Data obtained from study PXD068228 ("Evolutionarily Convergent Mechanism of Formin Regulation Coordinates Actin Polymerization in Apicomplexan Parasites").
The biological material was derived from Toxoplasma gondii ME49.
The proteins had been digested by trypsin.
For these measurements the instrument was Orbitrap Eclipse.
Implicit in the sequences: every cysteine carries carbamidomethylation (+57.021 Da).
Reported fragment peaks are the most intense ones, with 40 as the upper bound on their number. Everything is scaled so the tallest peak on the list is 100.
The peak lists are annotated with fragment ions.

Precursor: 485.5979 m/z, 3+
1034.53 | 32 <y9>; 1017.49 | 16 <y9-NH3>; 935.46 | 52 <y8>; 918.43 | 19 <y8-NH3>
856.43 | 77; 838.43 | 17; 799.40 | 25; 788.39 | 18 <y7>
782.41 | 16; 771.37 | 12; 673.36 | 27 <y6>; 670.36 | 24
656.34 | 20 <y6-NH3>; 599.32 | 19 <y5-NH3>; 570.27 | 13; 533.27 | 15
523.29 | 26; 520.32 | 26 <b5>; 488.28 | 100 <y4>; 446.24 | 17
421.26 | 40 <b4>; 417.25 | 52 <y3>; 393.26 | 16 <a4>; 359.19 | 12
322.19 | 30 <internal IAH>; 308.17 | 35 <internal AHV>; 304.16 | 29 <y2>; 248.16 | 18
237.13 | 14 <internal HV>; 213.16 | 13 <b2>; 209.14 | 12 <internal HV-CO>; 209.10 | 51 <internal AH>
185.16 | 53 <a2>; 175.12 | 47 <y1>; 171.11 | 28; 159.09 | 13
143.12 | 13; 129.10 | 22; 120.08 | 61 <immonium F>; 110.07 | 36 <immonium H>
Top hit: VIAHVFDGQALER (secure)
Mods: none
Molecular formula: C65H103N19O19
Calculated mass: 1453.7678 Da
Matched intensity: 70%
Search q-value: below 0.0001
Source protein: RRP12 HEAT domain-containing protein (TGME49_202980, S8GNM8)
Residues: 1480-1492
Order not fixed by the main ion series: V1-I2, A3-H4, G8-Q9